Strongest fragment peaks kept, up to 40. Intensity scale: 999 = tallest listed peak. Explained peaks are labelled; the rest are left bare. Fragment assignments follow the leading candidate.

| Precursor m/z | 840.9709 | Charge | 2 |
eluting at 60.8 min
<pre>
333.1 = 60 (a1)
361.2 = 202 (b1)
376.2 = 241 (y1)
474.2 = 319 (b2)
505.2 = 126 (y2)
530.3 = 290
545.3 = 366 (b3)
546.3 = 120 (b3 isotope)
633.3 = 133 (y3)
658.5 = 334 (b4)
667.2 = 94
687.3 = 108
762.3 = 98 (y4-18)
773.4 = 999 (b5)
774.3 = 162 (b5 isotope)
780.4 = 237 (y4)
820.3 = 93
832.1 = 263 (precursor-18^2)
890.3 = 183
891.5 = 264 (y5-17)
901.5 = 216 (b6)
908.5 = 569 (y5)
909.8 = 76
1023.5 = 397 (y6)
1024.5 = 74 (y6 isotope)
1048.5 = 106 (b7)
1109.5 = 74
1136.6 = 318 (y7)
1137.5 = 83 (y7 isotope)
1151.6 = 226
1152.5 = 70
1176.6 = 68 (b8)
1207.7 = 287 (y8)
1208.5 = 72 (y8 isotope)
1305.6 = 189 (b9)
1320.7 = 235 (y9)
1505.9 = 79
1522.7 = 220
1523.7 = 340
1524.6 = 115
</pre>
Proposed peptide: (+229.16)-MLALDQFQEK(+229.16)
P(correct): 99%
Calculated mass: 1679.9322 Da
Precursor mass error: -3.0 ppm
Explained intensity: 77%
Cleavages seen: 9 of 9
From protein: Ubiquitin-like modifier-activating enzyme 6 (UBA6, A0AVT1)
Peptide ends: one end was not made by the enzyme

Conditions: This one is from Homo sapiens. Experimental condition: material: nuclear lysate; extract: streptavidin enrichment of biotin-tagged chromatin proteins. Digest: trypsin. How were the spectra acquired? On LTQ Orbitrap, using CID. Fragment tolerance: 0.5 m/z.